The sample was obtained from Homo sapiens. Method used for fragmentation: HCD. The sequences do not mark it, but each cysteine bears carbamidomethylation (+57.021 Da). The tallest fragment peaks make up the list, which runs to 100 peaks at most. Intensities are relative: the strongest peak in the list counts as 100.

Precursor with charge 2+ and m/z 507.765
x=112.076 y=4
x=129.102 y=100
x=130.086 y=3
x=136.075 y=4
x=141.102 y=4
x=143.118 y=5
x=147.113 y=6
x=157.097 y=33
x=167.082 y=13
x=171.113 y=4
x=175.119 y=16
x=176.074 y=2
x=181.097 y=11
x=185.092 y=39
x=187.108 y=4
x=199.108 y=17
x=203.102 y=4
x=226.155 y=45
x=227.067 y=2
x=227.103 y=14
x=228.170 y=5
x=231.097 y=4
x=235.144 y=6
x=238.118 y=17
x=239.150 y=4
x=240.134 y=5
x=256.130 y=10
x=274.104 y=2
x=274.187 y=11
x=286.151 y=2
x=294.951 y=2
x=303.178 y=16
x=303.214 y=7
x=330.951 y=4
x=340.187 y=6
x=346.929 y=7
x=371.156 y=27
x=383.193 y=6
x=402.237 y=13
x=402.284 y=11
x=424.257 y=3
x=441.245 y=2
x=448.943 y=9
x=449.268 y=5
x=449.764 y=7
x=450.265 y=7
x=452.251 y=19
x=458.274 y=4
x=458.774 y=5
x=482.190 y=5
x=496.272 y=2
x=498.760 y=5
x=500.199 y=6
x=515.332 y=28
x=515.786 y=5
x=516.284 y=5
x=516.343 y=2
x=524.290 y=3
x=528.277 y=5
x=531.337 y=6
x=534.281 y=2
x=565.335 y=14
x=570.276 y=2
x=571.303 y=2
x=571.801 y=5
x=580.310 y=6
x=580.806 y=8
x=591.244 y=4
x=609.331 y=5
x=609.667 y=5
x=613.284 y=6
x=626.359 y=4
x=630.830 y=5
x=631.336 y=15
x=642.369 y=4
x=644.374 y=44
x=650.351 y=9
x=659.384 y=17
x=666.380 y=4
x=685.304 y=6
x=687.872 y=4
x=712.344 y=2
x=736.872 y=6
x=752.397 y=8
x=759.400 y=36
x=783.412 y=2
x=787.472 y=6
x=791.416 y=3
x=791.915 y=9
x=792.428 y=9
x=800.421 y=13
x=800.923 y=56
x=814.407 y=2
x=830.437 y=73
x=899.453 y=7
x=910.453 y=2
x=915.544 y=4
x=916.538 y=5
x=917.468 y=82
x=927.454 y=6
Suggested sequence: PSADELVQR, secure, 99%
Explained intensity: 42%
Order not shown by the fragments: none
Interpreted peaks: 157.097: a2, 167.082: b2-H2O, 175.119: y1, 185.092: b2, 238.118: b3-H2O, 256.130: b3, 274.104: int SAD, 286.151: y2-NH3, 303.178: y2, 371.156: b4, 482.190: b5-H2O, 498.760: precursor-H2O++, 500.199: b5, 515.332: y4, 613.284: b6, 626.359: y5-H2O, 644.374: y5, 759.400: y6, 830.437: y7, 899.453: y8-H2O, 917.468: y8